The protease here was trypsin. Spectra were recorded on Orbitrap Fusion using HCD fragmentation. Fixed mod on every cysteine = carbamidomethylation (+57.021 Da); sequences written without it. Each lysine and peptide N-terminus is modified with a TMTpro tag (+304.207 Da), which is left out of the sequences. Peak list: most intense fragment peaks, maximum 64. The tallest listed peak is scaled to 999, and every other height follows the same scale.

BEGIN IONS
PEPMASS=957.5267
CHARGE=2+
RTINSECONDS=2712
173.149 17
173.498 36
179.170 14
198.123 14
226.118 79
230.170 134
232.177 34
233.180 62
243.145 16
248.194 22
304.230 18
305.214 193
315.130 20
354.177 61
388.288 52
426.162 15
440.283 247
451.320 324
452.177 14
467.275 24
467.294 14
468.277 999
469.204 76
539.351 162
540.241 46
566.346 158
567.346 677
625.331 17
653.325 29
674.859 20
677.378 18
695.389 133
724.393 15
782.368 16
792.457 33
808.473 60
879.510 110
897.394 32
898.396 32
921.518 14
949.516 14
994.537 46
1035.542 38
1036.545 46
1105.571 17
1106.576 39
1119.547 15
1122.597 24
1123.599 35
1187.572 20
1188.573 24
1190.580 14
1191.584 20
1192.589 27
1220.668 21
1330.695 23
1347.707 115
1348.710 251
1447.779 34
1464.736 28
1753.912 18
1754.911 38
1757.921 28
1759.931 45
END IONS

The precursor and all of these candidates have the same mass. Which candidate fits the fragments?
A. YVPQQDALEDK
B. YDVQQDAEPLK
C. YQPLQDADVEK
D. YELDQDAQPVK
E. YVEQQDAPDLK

A; YVPQQDALEDK. Matches (b and y ions) = 14 for A, 2 for B, 2 for C, 2 for D and 4 for E.

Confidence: firm, 99%
Peak identities: 468.277 [b1], 567.346 [b2], 451.320 [y1], 1348.710 [b9], 440.283 [a1], 305.214 [cleaved tag], 539.351 [a2], 566.346 [y2], 695.389 [y3], 1347.707 [y9], 879.510 [y5], 226.118 [int. PQ], 469.204 [int. PQQD], 354.177 [int. PQQ], 808.473 [y4], 994.537 [y6], 1036.545 [b6 M+1], 540.241 [int. PQQDA], 1106.576 [b7], 1035.542 [b6], 792.457 [b4], 653.325 [int. PQQDAL], 1122.597 [y7], 1330.695 [b9-H2O], 315.130 [int. QDA], 677.378 [y3-H2O], 1105.571 [y7-NH3], 198.123 [int. PQ-CO]